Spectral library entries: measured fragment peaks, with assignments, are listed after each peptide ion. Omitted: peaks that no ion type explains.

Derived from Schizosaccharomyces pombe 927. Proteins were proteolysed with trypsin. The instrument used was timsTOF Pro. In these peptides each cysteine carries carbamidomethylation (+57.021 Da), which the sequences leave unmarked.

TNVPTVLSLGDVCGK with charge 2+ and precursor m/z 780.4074
216.096 <165> b2;
315.165 <91> b3;
411.263 <181> int. PTVL;
463.235 <96> y4;
495.254 <66> b5-18;
498.293 <55> int. PTVLS;
513.265 <79> b5;
594.317 <100> b6-18;
635.280 <305> y6;
725.420 <72> b7;
748.369 <135> y7;
835.398 <559> y8;
948.479 <586> y9;
1245.649 <999> y12
Probability correct: 99%